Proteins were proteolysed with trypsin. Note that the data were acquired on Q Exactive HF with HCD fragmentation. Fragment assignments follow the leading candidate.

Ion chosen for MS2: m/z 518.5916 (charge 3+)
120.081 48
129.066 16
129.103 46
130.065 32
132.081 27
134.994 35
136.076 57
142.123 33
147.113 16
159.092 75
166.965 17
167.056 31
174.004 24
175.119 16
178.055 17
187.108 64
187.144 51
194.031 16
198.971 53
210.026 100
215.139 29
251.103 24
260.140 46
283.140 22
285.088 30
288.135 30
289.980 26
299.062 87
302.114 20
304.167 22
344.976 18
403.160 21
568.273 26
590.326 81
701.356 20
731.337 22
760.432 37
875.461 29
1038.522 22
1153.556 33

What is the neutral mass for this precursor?
1552.753 Da. Working: subtract the proton mass 1.00728 from the m/z, then multiply by 3.

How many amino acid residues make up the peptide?
14 residues in total.

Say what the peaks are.
129.103 [y1-18], 136.076 [Y immonium], 147.113 [y1], 159.092 [W immonium], 187.144 [a2], 215.139 [b2], 403.160 [int. TWD], 568.273 [y11-18^2], 590.326 [y6], 760.432 [y8], 875.461 [y9], 1038.522 [y10], 1153.556 [y11]

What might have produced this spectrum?
ITWDYDGIGSNGKK
Assignment confidence: 0.99

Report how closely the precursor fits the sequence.
Calculation gives m/z 518.5913, hence an error of +0.5 ppm.